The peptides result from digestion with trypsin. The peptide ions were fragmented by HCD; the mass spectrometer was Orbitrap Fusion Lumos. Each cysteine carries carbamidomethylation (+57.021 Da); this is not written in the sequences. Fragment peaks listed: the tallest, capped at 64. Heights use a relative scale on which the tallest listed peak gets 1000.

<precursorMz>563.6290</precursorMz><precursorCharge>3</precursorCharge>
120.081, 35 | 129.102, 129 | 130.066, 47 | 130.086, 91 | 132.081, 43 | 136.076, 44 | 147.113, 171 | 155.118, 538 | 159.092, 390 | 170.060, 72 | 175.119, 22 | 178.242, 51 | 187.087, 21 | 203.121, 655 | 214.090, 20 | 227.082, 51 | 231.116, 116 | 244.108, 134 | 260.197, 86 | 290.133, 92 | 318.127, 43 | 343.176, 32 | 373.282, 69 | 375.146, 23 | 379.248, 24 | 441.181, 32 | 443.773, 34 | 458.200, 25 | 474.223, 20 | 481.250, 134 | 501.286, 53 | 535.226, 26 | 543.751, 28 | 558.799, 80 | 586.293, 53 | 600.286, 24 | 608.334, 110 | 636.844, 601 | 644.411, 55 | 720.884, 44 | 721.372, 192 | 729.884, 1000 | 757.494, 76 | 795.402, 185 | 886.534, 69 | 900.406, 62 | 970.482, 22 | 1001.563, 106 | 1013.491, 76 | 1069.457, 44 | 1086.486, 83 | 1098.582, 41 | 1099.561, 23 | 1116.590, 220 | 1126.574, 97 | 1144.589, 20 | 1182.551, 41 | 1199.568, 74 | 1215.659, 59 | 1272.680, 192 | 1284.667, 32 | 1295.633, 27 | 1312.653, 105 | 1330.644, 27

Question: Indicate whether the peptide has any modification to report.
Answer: None to report.

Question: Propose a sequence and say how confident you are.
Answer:
1) VMWGVDDEIRDLLK (confidence 0.99)

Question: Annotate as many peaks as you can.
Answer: y(12)^2 (729.884), a(2) (203.121), y(11)^2 (636.844), immonium W (159.092), y(9) (1116.590), y(12)-17^2 (721.372), y(11) (1272.680), y(13)^2 (795.402), y(1) (147.113), int(WG) (244.108), y(1)-18 (129.102), b(2) (231.116), y(10)^2 (608.334), y(8) (1001.563), int(MW-28) (290.133), y(1)-17 (130.086), y(2) (260.197), y(9)^2 (558.799), y(6) (757.494), y(7) (886.534), y(3) (373.282), y(10) (1215.659), y(5) (644.411), y(8)^2 (501.286), y(12)-18^2 (720.884), int(MW) (318.127), y(9)-18 (1098.582), y(7)^2 (443.773), int(WGV) (343.176), y(6)^2 (379.248), y(9)-17 (1099.561), int(MWG) (375.146), b(4) (474.223)

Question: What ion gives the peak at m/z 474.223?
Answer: The peak at m/z 474.223 is b(4): the first 4 residues (VMWG), charge 1+.